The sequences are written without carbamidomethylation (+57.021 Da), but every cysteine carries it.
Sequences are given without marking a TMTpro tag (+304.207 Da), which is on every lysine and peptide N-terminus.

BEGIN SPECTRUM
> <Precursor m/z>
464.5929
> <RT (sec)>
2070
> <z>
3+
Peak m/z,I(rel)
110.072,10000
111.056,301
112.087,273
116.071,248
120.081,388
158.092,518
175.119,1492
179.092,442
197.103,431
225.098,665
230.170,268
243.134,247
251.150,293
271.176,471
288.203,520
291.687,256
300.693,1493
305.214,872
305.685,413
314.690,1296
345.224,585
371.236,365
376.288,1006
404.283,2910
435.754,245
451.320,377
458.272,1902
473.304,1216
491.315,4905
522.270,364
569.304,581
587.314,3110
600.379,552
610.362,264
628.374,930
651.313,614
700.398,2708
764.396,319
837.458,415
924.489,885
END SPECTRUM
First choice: VSHLESM[+15.9949]LR
Confidence in the match: 99%
Precursor error: +0.4 ppm
Bonds covered: 7 of 8
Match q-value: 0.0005
Species: Homo sapiens
Measured neutral mass: 1390.757 Da
Fragment assignments: 110.072 imm(H), 491.315 b2, 587.314 y5-CH4SO, 404.283 b1, 700.398 y6-CH4SO, 458.272 y4-CH4SO, 175.119 y1, 314.690 b3^2, 473.304 b2-H2O, 376.288 a1, 628.374 b3, 924.489 y8-CH4SO, 305.214 whole tag, 225.098 int SH, 651.313 y5, 600.379 a3, 288.203 y2, 158.092 y1-NH3, 271.176 y2-NH3, 197.103 int SH-CO, 837.458 y7-CH4SO, 305.685 b3-H2O^2, 371.236 b4^2, 522.270 y4, 764.396 y6, 251.150 int HL, 112.087 imm(R-NH3), 610.362 b3-H2O, 243.134 int LE, 435.754 b5^2

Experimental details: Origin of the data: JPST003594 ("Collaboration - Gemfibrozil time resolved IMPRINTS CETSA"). The sample is from Homo sapiens. Sample conditions: strain: PC3; fraction: 8. The protease used was trypsin. Fragmentation: HCD; instrument: Q Exactive.